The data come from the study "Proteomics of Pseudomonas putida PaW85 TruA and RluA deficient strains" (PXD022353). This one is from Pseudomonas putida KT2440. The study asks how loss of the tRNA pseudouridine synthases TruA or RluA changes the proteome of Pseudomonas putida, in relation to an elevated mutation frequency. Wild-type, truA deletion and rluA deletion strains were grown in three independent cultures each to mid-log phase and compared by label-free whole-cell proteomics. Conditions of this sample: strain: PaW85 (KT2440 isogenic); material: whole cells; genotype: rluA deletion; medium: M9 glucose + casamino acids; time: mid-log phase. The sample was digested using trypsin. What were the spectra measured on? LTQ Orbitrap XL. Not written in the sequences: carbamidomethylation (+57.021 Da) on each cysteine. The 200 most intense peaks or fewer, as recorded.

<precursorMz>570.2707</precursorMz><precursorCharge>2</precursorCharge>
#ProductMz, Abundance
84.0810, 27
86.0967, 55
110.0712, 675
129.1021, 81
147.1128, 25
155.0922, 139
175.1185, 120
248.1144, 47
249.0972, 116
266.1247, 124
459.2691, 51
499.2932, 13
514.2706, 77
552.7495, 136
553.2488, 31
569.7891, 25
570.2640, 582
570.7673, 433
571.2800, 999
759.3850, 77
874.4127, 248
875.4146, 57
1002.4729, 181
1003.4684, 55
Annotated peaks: 110.0712 (immonium H), 175.1185 (y1), 248.1144 (b2-H2O), 249.0972 (b2-NH3), 266.1247 (b2), 459.2691 (y5), 759.3850 (y7), 874.4127 (y8), 875.4146 (y8 isotope), 1002.4729 (y9), 1003.4684 (y9 isotope)
Best match: HQDNWAAAAR (secure, 99%)
Formula: C48H70N18O15 | Monoisotopic mass: 1138.5268 Da | Error: +0.0 ppm | Explained intensity: 40% | Backbone bonds with an ion: 5 of 9 | From protein: DNA-binding transcriptional dual regulator (NO) (norR, Q88PP1) | Stretches of unproven order: N4-W5